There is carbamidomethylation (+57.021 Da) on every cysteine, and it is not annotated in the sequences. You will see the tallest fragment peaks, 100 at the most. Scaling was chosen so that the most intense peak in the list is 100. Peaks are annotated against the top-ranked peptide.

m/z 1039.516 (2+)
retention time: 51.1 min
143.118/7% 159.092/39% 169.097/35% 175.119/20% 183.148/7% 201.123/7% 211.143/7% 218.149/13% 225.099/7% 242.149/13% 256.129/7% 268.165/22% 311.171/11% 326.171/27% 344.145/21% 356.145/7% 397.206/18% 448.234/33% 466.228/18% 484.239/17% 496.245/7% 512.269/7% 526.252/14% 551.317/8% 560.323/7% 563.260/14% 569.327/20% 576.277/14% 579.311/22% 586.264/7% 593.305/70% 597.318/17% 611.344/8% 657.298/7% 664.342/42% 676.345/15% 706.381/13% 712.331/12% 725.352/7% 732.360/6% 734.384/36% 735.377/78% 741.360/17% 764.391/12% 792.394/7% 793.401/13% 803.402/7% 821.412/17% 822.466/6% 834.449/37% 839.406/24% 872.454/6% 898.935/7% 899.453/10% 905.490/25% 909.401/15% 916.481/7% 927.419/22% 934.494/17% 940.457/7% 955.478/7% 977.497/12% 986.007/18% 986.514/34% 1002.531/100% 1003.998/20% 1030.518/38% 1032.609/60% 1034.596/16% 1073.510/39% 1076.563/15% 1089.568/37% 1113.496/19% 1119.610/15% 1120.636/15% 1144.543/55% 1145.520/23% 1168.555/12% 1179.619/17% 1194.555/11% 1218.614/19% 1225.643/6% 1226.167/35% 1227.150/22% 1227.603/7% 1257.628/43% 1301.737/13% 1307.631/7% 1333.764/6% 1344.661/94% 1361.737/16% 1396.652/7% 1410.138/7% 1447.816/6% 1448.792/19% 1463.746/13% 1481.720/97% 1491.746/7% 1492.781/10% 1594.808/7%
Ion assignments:
175.119	y1 +R
448.234	y3 +CI
563.260	y4 +D
676.345	y5 +I
839.406	y6 +Y
1073.510	y8 +AY
1144.543	y9 +A
1257.628	y10 +L
1344.661	y11 +S
1481.720	y12 +H
741.360	y12++
1594.808	y13 +I
898.935	y15++ +DS
955.478	y16++ +L
1003.998	y17++ +P
169.097	b2 +AP
397.206	b4 +LD
484.239	b5 +S
597.318	b6 +I
734.384	b7 +H
821.412	b8 +S
934.494	b9 +L
1076.563	b11 +AA
732.360	y12-H2O++
466.228	b5-H2O
579.311	b6-H2O
803.402	b8-H2O
916.481	b9-H2O
569.327	a6
1030.518	parent-H2O++
326.171	int(PLD)
Interpretation: APLDSIHSLAAYYIDCIR
Certainty: 90%
Formula: C93H144N24O28S
Monoisotopic mass: 2077.0303 Da
Cleavages seen: 16 of 17
Protein match: Fatty acid synthase (FASN, P49327)
Location: 2277-2294
Organism: Homo sapiens
Observed mass: 2077.017 Da
Residues the ladder does not order: C16-I17

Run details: Taxonomy: Homo sapiens. Sample details: run type: fraction series; strain: MHCC97H; material: cells; health: hepatocellular carcinoma; method: Q Exactive, data-dependent LC-MS/MS; fraction: fraction 18. Precursors were fragmented using HCD.